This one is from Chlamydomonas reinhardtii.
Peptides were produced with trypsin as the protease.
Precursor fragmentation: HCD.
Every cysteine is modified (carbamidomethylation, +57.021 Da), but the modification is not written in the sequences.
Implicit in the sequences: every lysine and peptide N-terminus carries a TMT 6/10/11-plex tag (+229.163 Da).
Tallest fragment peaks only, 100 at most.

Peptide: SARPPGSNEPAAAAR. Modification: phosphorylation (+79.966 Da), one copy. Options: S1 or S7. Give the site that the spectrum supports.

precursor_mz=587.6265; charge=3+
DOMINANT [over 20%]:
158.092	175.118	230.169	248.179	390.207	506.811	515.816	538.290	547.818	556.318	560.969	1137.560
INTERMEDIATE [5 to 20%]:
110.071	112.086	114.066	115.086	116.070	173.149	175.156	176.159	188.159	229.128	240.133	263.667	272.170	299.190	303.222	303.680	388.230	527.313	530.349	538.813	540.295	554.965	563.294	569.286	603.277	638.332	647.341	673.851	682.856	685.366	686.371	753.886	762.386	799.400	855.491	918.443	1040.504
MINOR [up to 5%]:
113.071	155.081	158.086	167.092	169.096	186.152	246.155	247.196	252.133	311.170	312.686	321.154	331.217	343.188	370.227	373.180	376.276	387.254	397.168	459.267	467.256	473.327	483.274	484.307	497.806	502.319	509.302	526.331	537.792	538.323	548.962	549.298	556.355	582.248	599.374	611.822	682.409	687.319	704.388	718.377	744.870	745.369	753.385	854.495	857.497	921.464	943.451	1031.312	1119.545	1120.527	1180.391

The evidence from y12++ at 569.286, y14++ at 682.856 and y12+ at 1137.560 fits S1 and not S7. The peptide is S(ph)ARPPGSNEPAAAAR; the site is S1.

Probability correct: 99%
Assignments: 112.086 is Imm-R-NH3, 158.092 is y1-NH3+, 175.118 is y1+, 229.128 is y2-NH3+, 230.169 is cleaved tag, 240.133 is int PAA, 246.155 is y2+, 252.133 is int PPG, 263.667 is b3-H3PO4++, 311.170 is int PAAA, 343.188 is y7++, 370.227 is b2-H3PO4+, 388.230 is y4+, 397.168 is b1+, 459.267 is y5+, 526.331 is b3-H3PO4+, 554.965 is prec-H3PO4+++, 556.318 is y6+, 569.286 is y12++, 582.248 is int PPGSNE, 603.277 is b9++, 638.332 is b11-H3PO4++, 647.341 is y13++, 673.851 is b12-H3PO4++, 682.856 is y14++, 685.366 is y7+, 687.319 is b11++, 799.400 is y8+, 943.451 is y10+, 1040.504 is y11+, 1119.545 is y12-H2O+, 1120.527 is y12-NH3+, 1137.560 is y12+